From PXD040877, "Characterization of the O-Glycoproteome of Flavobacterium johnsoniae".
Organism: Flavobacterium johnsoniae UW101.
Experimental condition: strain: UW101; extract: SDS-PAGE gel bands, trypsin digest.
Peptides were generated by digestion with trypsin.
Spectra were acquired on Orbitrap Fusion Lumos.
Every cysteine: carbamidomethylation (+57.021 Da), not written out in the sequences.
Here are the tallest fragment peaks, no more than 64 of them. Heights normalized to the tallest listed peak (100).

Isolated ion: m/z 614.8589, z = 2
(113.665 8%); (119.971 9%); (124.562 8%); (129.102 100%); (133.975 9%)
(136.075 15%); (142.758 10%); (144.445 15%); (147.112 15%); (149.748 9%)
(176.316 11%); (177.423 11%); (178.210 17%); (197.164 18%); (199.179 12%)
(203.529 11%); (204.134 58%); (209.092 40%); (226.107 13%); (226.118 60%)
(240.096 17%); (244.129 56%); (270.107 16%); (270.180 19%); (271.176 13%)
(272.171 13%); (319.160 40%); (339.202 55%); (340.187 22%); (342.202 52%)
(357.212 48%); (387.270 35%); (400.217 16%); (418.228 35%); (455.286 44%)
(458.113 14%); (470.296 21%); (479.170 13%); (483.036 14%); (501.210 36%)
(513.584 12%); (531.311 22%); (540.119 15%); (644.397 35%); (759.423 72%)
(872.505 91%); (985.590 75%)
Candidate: DKLIDLIVDGK
Confidence: near certain
Competing matches: none close
Mods: none | Precursor error: -3.4 ppm | Share of listed intensity explained: 68% | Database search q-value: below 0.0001 | Species: Flavobacterium johnsoniae | Stretches of unproven order: D1-K2
Labelled peaks: 129.102 y1-H2O | 147.112 y1 | 204.134 y2 | 226.118 b2-H2O | 244.129 b2 | 319.160 y3 | 339.202 b3-H2O | 340.187 b3-NH3 | 342.202 internal LID | 357.212 b3 | 400.217 y4-H2O | 418.228 y4 | 455.286 internal LIDL | 470.296 b4 | 531.311 y5 | 644.397 y6 | 759.423 y7 | 872.505 y8 | 985.590 y9